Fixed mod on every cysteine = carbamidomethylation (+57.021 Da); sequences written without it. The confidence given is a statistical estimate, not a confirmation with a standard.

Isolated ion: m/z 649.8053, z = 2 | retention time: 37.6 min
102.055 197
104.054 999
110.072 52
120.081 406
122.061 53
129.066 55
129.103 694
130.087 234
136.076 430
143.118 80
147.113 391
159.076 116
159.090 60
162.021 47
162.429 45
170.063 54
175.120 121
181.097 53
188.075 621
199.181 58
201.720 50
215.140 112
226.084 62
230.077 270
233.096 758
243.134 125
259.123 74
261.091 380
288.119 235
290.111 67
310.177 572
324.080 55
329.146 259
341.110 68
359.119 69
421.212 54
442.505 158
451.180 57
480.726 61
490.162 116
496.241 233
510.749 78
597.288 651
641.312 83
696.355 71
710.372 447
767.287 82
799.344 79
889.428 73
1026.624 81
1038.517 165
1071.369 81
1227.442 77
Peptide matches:
1. MENDVITGEYK	near certain
Modified residues: none | Molecular formula: C55H87N13O21S | Monoisotopic mass: 1297.5860 Da | Matched intensity: 71% | Bonds covered: 7 of 10 | Protein match: Transcriptional regulator MraZ (mraZ, A0A0B7GVW3) | Position in protein: 1-11 | Residues the ladder does not order: M1-E2, N3-D4, G8-E9
Identified fragments: 104.05 [immonium M], 233.10 [a2], 129.10 [y1-H2O], 597.29 [y5], 310.18 [y2], 710.37 [y6], 136.08 [immonium Y], 147.11 [y1], 261.09 [b2], 230.08 [internal ND], 329.15 [internal NDV], 288.12 [internal TGE], 130.09 [y1-NH3], 496.24 [y4], 102.06 [immonium E], 1038.52 [y9], 490.16 [b4], 159.08 [internal TG], 215.14 [internal IT], 510.75 [y9-H2O 2+], 359.12 [internal END], 341.11 [internal END-H2O], 421.21 [y3-H2O]

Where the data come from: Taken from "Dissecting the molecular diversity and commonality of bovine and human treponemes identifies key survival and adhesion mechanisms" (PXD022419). Conditions of this sample: material: cell pellet. Digestion enzyme: trypsin. Analysis was carried out on Q Exactive.